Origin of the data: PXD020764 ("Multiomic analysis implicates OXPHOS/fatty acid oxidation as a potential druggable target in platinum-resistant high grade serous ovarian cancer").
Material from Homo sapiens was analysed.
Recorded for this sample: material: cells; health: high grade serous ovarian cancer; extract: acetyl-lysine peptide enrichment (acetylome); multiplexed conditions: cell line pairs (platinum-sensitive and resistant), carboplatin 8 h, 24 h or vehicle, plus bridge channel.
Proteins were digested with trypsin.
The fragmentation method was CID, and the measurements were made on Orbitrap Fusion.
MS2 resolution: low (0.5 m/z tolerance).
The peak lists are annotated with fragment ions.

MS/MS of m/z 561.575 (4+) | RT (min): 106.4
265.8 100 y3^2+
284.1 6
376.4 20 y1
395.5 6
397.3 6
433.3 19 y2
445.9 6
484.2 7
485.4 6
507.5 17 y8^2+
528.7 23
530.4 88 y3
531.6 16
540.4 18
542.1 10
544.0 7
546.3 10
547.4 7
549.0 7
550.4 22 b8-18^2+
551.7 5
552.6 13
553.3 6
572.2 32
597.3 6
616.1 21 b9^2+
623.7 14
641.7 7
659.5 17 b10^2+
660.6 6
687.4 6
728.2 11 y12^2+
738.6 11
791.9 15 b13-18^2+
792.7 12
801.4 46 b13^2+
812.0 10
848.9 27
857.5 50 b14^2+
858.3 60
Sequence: [TMT6plex]-DIM[Oxidation]LATGK[Acetyl]LSPDAIPGK[TMT6plex]
Posterior probability: 0.99
PTMs: a TMT 6/10/11-plex tag on the N-terminus, oxidation on M3, acetylation on K8 and a TMT 6/10/11-plex tag on K17
Formula: C94[13C]8H173N21[15N]2O30S
Matched intensity: 55%
Backbone bonds with an ion: 7 of 16
Protein's organism: Homo sapiens
Measured neutral mass: 2242.271 Da
Order taken from the database: D1-A5, T6-L9, P11-A13